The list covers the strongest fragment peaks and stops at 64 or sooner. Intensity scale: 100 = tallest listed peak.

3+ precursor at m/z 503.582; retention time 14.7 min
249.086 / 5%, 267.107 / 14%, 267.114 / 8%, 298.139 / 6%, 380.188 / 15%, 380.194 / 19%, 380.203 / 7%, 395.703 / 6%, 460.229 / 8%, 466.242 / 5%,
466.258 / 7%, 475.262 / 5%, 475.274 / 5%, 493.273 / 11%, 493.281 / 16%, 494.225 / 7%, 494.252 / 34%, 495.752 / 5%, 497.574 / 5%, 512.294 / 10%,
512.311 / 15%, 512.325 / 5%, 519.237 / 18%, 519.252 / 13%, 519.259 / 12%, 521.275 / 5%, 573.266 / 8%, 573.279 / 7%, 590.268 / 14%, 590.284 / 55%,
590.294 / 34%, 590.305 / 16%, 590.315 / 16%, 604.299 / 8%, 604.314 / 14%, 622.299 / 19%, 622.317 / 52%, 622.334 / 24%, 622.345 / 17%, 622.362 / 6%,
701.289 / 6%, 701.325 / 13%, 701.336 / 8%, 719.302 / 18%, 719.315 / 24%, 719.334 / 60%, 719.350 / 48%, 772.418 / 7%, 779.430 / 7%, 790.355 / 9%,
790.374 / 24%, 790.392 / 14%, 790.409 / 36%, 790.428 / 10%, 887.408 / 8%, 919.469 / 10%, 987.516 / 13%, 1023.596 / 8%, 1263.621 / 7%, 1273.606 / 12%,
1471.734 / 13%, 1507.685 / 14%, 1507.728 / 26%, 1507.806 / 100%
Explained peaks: 519.252 is y(4); 590.294 is y(5); 719.334 is y(6); 790.374 is y(7); 887.408 is y(8); 267.107 is b(2); 380.194 is b(3); 493.273 is b(4); 622.317 is b(5); 719.350 is b(6); 790.409 is b(7); 395.703 is b(7)++; 919.469 is b(8); 460.229 is b(8)++; 495.752 is b(9)++; 573.266 is y(5)-NH3; 701.325 is y(6)-H2O; 475.262 is b(4)-H2O; 604.314 is b(5)-H2O; 701.336 is b(6)-H2O; 772.418 is b(7)-H2O; 497.574 is precursor-H2O+++; 298.139 is int EPA
Proposed sequence: EHLLEPAEAERSQ
Match probability: 0.99
Could also be: nothing close
PTMs: none
Matched intensity: 39%
Bond coverage: 8 of 12
Source protein: Tumor necrosis factor receptor superfamily member 10B (TNFRSF10B, O14763)
Location: 309-321
Protein's organism: Homo sapiens
Precursor neutral mass: 1507.724 Da

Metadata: Origin (species): Homo sapiens. Conditions of this sample: run type: fraction series; strain: IHW09043; material: HLA-homozygous B lymphoblastoid cells; medium: RPMI with 15% fetal bovine serum and sodium pyruvate; extract: HLA-DQ-bound peptides (SPVL3 antibody affinity eluate); fraction: RP-HPLC fraction 17. Enzyme: none (no digestion step). Acquired on TripleTOF 5600.